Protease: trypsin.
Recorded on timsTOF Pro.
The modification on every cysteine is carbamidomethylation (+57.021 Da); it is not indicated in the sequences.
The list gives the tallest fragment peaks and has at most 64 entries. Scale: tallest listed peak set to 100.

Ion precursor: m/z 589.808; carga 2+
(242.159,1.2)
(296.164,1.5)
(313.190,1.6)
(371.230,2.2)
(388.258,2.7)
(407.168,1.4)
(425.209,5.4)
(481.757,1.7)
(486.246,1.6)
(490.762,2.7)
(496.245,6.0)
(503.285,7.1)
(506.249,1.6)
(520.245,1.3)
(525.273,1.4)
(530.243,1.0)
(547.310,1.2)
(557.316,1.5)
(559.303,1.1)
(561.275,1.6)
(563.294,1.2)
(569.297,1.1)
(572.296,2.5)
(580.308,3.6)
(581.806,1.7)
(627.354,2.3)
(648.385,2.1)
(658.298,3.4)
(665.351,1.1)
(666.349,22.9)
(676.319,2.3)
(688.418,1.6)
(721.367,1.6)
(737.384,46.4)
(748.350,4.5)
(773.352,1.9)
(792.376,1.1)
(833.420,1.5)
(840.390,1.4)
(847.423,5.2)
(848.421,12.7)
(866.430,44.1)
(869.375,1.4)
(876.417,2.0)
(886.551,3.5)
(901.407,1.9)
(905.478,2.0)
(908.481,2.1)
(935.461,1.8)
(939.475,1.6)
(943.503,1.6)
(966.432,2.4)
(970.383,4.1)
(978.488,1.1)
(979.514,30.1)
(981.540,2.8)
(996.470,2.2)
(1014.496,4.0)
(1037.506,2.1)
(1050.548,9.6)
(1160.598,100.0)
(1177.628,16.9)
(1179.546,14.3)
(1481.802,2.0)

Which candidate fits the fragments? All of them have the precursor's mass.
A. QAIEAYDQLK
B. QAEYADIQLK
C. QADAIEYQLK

Answer: A (QAIEAYDQLK).

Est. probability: 0.99
Explained peaks: 296.16 is b3-NH3, 313.19 is b3, 371.23 is y3-NH3, 388.26 is y3, 425.21 is b4-NH3, 496.25 is b5-NH3, 503.29 is y4, 520.25 is internal YDQL, 666.35 is y5, 737.38 is y6, 773.35 is b7-H2O, 848.42 is y7-H2O, 866.43 is y7, 901.41 is b8-H2O, 979.51 is y8, 1014.50 is b9-H2O, 1050.55 is y9